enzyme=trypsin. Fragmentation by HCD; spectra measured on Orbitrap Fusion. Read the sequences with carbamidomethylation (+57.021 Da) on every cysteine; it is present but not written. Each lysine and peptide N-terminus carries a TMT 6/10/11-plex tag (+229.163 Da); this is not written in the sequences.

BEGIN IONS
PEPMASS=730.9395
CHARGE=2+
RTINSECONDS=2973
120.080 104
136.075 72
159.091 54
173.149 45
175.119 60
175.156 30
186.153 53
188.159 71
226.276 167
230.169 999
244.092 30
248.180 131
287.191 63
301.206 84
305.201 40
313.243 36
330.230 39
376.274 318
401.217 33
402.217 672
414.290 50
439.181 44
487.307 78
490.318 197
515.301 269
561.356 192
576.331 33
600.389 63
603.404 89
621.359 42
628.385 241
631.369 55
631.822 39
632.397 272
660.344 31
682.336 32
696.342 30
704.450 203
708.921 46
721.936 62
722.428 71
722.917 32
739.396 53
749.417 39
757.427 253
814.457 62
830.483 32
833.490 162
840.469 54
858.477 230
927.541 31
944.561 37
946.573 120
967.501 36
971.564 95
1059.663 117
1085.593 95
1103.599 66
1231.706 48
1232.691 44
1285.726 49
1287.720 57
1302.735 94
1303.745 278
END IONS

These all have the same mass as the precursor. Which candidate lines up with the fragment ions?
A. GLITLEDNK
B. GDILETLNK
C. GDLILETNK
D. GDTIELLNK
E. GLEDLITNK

The answer is B, GDILETLNK.

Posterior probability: 0.99
Fragment annotation:
230.17	intact tag
287.19	b1+
376.27	y1+
402.22	b2+
487.31	a3+
490.32	y2+
515.30	b3+
600.39	a4+
603.40	y3+
628.39	b4+
704.45	y4+
721.94	parent-H2O++
722.43	parent-NH3++
757.43	b5+
830.48	a6+
833.49	y5+
840.47	b6-H2O+
858.48	b6+
946.57	y6+
971.56	b7+
1059.66	y7+
1085.59	b8+